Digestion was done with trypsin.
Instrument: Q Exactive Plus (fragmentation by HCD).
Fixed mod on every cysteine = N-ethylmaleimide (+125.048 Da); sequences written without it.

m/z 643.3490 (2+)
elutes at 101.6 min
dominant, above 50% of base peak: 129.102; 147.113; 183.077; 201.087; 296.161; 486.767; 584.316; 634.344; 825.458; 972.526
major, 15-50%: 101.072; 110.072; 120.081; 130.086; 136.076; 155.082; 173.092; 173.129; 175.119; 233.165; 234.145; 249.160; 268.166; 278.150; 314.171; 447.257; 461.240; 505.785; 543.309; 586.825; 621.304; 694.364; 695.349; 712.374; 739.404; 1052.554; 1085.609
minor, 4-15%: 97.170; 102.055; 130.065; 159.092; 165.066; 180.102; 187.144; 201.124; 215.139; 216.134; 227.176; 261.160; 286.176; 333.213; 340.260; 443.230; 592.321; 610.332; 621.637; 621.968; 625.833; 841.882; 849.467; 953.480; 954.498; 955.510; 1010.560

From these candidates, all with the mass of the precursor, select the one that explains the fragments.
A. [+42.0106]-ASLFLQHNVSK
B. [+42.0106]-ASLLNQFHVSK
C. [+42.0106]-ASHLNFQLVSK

Pick A, [+42.0106]-ASLFLQHNVSK. The counts of b and y ions that match are 17 for A, 12 for B and 9 for C.

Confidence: 90%
Assignments:
immonium Q: 101.072
immonium H: 110.072
immonium F: 120.081
y1-H2O: 129.102
y1-NH3: 130.086
y1: 147.113
a2: 173.092
internal-SL-CO: 173.129
b2-H2O: 183.077
b2: 201.087
internal-SL: 201.124
y2-H2O: 216.134
internal-LF-CO: 233.165
y2: 234.145
internal-LF: 261.160
a3: 286.176
b3-H2O: 296.161
b3: 314.171
y3: 333.213
b4-H2O: 443.230
y4: 447.257
b4: 461.240
y8²⁺: 486.767
y9²⁺: 543.309
y5: 584.316
y10²⁺: 586.825
precursor-H2O²⁺: 634.344
y6-H2O: 694.364
y6-NH3: 695.349
y6: 712.374
y7: 825.458
b8: 953.480
y8: 972.526
b9: 1052.554
y9: 1085.609